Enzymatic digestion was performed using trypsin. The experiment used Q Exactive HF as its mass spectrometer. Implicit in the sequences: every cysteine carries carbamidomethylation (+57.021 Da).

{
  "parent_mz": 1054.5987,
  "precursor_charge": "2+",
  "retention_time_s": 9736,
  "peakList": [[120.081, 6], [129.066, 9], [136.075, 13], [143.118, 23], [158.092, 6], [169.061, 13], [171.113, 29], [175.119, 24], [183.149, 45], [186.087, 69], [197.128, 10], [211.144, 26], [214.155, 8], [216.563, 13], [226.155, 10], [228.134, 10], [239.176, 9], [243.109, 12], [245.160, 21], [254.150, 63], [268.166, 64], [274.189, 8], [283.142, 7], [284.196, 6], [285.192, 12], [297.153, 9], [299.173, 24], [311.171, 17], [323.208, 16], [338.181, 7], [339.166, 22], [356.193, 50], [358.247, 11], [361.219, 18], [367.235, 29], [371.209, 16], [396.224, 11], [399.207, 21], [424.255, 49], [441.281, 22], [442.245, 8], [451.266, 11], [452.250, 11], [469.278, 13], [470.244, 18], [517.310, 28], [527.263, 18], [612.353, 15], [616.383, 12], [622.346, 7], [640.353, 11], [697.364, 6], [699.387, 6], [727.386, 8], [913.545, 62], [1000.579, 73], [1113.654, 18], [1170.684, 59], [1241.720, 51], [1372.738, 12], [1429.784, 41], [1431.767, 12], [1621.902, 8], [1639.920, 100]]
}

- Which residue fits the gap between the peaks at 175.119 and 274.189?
  For a gap of 99.070, the match is valine (V), with residue mass 99.068.

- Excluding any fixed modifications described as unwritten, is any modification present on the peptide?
  No modification to report.

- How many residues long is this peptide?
  The peptide has 22 residues.

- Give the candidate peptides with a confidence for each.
  GQIGLPLGMAGISPSLVGVSVR
Confidence in the match: 0.99
Lower-ranked matches: none in contention

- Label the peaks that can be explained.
  129.066 is int AG, 143.118 is int IG-CO, 158.092 is a(2), 169.061 is b(2)-NH3, 171.113 is int IG, 175.119 is y(1), 183.149 is int LP-CO, 186.087 is b(2), 211.144 is int LP, 268.166 is int GLP, 274.189 is y(2), 284.196 is int IGL, 299.173 is b(3), 338.181 is b(4)-H2O, 339.166 is b(4)-NH3, 356.193 is b(4), 361.219 is y(3), 399.207 is int PLGM, 441.281 is a(5), 451.266 is b(5)-H2O, 452.250 is b(5)-NH3, 469.278 is b(5), 470.244 is int PLGMA, 517.310 is y(5), 527.263 is int PLGMAG, 612.353 is y(13)-H2O++, 616.383 is y(6), 913.545 is y(9), 1000.579 is y(10), 1113.654 is y(11), 1170.684 is y(12), 1241.720 is y(13), 1429.784 is y(15), 1621.902 is y(17)-H2O, 1639.920 is y(17)

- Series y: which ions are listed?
  y1, y2, y3, y5, y6, y9, y10, y11, y12, y13, y15 and y17.